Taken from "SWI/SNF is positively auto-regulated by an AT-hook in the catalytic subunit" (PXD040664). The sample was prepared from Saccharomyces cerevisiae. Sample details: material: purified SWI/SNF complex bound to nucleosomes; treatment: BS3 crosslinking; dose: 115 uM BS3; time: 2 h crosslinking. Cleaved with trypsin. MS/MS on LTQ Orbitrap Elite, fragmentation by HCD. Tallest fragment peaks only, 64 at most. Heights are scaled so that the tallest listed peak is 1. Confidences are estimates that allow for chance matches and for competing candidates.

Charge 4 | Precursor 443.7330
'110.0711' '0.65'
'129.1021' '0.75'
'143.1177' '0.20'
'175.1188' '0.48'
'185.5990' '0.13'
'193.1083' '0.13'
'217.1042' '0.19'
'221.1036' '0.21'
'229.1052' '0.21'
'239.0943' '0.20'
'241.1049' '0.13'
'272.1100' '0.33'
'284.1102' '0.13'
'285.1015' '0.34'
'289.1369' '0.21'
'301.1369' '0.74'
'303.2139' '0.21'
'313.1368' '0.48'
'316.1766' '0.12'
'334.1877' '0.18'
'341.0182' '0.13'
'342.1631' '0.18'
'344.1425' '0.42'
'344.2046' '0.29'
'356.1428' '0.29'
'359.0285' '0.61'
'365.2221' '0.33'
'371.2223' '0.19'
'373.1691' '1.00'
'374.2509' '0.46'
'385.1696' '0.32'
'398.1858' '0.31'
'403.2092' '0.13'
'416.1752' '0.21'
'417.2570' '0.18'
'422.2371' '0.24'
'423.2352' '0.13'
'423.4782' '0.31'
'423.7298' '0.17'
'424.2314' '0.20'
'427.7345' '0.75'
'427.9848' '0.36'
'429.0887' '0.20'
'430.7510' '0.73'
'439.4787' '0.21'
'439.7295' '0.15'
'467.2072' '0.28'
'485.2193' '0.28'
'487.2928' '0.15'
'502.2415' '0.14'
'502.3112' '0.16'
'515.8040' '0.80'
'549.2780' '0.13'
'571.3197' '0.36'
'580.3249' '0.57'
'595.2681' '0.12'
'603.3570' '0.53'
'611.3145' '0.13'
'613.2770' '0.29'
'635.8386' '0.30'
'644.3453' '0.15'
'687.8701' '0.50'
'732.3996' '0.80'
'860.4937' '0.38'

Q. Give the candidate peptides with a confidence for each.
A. HM[+15.9949]ISQEGIKETQAKR, probability 99%

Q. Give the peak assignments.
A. 175.1188 (y1+) | 303.2139 (y2+) | 374.2509 (y3+) | 502.3112 (y4+) | 603.3570 (y5+) | 732.3996 (y6+) | 860.4937 (y7+) | 430.7510 (y7++) | 487.2928 (y8++) | 515.8040 (y9++) | 344.2046 (y9+++) | 580.3249 (y10++) | 687.8701 (y12++) | 285.1015 (b2+) | 398.1858 (b3+) | 485.2193 (b4+) | 613.2770 (b5+) | 422.2371 (y7-NH3++) | 571.3197 (y10-H2O++) | 635.8386 (y11-NH3++) | 221.1036 (b2-CH4SO+) | 334.1877 (b3-CH4SO+) | 467.2072 (b4-H2O+) | 549.2780 (b5-CH4SO+) | 595.2681 (b5-H2O+) | 427.7345 (precursor-CH4SO++++) | 439.4787 (precursor-NH3++++) | 110.0711 (Imm-H) | 427.9848 (precursor-CH4SO++++ M+1) | 439.7295 (precursor-NH3++++ M+1)

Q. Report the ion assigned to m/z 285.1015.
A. That's b2+ at m/z 285.1015, in other words the first 2 residues (HM), charge 1+.

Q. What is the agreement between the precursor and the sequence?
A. The error is -1.0 ppm relative to the theoretical m/z of 443.7334.